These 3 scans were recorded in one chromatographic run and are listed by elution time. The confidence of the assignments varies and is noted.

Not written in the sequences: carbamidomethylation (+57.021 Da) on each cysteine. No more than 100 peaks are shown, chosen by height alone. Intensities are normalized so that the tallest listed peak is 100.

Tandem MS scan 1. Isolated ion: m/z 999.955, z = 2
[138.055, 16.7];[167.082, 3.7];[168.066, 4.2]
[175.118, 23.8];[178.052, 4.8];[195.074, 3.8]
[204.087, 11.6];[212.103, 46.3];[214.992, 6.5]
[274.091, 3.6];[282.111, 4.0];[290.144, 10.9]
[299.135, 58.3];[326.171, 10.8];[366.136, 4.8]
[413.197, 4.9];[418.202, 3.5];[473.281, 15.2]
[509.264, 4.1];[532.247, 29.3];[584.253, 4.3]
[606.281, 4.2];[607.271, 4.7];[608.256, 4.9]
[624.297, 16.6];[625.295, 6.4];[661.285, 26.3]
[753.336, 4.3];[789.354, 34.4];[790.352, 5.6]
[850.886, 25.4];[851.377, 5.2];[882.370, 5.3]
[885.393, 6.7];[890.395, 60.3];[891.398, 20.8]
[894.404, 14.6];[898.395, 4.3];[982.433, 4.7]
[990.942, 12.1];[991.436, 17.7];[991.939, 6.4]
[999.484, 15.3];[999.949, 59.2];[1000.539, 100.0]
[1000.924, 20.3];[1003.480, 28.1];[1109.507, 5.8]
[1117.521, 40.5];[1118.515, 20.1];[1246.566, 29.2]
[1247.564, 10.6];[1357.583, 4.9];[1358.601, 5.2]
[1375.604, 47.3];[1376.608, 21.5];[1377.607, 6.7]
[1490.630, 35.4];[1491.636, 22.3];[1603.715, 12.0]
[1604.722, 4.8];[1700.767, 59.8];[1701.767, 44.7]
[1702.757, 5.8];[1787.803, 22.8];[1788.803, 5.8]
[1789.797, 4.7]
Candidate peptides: unassigned

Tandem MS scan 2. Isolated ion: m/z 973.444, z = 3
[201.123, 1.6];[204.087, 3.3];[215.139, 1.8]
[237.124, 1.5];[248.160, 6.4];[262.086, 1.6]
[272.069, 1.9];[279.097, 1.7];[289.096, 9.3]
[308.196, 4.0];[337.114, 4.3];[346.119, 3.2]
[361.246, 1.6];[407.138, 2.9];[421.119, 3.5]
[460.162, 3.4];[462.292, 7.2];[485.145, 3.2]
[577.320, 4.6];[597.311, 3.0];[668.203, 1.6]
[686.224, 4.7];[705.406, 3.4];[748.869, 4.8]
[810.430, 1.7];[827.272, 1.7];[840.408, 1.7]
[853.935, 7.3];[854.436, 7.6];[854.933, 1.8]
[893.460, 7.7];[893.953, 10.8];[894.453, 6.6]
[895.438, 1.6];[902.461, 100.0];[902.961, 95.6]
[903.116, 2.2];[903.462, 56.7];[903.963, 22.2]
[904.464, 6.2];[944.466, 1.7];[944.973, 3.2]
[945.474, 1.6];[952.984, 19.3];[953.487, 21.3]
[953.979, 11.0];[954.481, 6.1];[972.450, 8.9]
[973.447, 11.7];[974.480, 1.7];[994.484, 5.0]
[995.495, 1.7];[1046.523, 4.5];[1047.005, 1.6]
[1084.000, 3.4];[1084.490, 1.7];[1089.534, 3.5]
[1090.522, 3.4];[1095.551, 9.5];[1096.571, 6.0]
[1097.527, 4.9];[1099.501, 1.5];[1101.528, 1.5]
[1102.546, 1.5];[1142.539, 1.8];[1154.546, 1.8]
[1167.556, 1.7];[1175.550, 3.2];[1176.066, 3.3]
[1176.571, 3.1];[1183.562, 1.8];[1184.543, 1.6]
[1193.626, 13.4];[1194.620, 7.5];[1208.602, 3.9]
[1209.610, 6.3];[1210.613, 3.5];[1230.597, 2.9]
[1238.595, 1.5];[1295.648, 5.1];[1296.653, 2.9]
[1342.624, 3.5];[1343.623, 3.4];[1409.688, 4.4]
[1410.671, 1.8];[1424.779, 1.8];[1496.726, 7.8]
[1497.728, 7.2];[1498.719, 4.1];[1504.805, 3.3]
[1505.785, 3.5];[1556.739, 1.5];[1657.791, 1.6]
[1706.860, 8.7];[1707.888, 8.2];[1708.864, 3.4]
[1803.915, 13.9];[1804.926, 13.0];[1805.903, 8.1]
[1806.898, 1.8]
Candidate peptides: no reliable match

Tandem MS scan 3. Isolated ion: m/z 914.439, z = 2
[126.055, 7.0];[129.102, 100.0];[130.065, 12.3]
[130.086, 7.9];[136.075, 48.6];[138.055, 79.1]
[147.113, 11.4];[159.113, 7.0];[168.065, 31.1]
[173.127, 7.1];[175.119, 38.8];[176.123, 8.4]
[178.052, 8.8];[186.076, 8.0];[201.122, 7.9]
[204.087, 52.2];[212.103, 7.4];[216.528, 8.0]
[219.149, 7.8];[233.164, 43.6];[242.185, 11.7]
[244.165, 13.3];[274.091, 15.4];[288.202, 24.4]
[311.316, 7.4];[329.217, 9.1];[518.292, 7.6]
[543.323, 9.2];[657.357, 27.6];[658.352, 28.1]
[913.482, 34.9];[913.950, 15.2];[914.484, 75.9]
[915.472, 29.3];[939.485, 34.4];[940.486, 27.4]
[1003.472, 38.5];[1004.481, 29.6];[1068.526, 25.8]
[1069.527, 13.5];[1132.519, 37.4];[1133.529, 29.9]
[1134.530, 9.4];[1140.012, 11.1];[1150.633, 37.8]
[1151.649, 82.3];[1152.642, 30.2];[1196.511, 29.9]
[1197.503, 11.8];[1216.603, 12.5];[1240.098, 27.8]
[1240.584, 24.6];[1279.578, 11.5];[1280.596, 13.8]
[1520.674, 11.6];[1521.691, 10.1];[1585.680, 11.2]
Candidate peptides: unassigned

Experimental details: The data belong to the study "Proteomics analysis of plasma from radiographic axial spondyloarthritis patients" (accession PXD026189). Organism(s): Homo sapiens. Plasma depleted of six abundant proteins (Hu6 affinity cartridge), short SDS-PAGE migration, single band excised, trypsin digestion, label-free LC-MS/MS on Q Exactive HF. Sample conditions: material: depleted plasma; treatment: adalimumab; clinical group: axial spondyloarthritis, responder. The enzyme used for digestion was trypsin. The mass spectrometer was Q Exactive HF.